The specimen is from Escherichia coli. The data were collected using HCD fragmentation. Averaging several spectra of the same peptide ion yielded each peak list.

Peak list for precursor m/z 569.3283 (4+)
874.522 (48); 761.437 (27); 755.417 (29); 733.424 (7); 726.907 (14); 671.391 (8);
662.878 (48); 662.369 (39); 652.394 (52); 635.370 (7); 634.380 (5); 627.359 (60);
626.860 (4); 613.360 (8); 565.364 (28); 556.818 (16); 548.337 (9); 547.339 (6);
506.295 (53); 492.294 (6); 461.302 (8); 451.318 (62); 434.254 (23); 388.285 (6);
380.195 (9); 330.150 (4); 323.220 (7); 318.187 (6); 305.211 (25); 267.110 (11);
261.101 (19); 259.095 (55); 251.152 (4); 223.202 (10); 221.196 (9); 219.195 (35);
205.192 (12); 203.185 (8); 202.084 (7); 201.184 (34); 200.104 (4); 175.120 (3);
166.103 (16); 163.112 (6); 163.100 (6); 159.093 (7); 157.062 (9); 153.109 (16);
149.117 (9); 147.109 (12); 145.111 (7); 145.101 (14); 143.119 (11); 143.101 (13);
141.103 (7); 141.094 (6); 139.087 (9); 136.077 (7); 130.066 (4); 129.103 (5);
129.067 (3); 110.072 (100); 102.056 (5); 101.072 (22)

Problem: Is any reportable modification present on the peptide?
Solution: Yes (an iTRAQ 8-plex tag on the N-terminus and an iTRAQ 8-plex tag on K15).

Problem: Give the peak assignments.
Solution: 451.318 = y1, 565.364 = y2, 652.394 = y3, 434.254 = b1, 547.339 = b2, 662.369 = b3, 761.437 = b4, 874.522 = b5, 506.295 = b6 2+, 627.359 = b8 2+, 662.878 = b9 2+, 726.907 = b10 2+, 755.417 = b11 2+, 548.337 = y2-NH3, 635.370 = y3-NH3, 318.187 = y3-NH3 2+, 634.380 = a3, 200.104 = internal AQ, 202.084 = internal SN, 251.152 = internal LH, 267.110 = internal HE, 380.195 = internal LHE, 101.072 = imm Q, 102.056 = imm E, 110.072 = imm H, 305.211 = cleaved tag

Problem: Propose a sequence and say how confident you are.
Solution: {"[iTRAQ8plex]-ELDVLHELAQGLSNK[iTRAQ8plex]": 0.99}

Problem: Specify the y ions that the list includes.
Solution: y1, y2 and y3.